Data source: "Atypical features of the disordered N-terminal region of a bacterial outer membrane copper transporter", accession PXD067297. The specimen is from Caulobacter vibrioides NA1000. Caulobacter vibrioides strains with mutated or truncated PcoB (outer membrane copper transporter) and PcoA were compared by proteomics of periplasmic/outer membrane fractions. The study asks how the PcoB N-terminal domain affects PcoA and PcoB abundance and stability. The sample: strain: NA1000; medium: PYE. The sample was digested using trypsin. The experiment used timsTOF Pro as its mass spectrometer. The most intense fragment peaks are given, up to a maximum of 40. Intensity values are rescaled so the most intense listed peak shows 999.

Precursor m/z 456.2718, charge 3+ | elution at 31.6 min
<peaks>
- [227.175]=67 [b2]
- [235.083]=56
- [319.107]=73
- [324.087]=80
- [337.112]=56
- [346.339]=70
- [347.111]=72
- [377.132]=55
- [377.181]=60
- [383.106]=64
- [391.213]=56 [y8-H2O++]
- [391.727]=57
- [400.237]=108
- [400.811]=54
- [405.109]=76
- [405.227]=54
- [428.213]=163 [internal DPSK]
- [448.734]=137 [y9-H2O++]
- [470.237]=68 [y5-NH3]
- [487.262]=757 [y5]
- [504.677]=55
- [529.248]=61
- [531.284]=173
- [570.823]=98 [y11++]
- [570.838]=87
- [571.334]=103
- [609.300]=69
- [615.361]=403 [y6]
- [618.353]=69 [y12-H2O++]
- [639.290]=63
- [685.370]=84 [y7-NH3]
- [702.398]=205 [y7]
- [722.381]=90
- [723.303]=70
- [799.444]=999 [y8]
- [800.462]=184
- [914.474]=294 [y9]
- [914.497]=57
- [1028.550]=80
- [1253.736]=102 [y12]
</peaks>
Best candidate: LILIDPSKPGTGR
ID confidence: confident, 99%
Error: -3.2 ppm; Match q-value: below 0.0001; Neutral mass: 1365.794 Da